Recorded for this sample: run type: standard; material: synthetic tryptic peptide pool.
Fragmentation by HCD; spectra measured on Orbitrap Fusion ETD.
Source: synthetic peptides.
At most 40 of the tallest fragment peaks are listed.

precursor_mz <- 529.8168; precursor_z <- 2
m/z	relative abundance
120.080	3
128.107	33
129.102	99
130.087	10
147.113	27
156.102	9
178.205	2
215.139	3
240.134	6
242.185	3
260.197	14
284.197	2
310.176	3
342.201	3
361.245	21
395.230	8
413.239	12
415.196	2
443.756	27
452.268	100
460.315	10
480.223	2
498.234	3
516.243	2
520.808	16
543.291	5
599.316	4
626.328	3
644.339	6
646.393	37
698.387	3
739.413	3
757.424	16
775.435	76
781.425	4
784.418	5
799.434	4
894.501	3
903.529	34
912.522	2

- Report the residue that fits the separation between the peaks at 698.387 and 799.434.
  Delta = 101.047; match: threonine (T) (residue mass 101.048).

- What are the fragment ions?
  147.113 [y1 +K], 260.197 [y2 +L], 361.245 [y3 +T], 460.315 [y4 +V], 646.393 [y5 +W], 775.435 [y6 +E], 903.529 [y7 +K], 452.268 [y7(2+)], 156.102 [b1 +(+42.01)-I], 284.197 [b2 +K], 413.239 [b3 +E], 599.316 [b4 +W], 698.387 [b5 +V], 799.434 [b6 +T], 912.522 [b7 +L], 129.102 [y1-H2O], 130.087 [y1-NH3], 242.185 [y2-H2O], 757.424 [y6-H2O], 443.756 [y7-NH3(2+)], 395.230 [b3-H2O], 781.425 [b6-H2O], 894.501 [b7-H2O], 128.107 [a1], 520.808 [precursor-H2O(2+)], 215.139 [TL internal], 415.196 [EWV internal], 516.243 [EWVT internal], 543.291 [KEWV internal]

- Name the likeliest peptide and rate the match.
  - (+42.01)-IKEWVTLK [90%]

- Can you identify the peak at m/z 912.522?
  The signal at m/z 912.522 is annotated b7: the first 7 residues (IKEWVTL), charge 1+.

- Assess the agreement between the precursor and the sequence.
  theoretical_mz=529.8159; error=+1.8 ppm.

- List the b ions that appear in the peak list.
  b1, b2, b3, b4, b5, b6 and b7.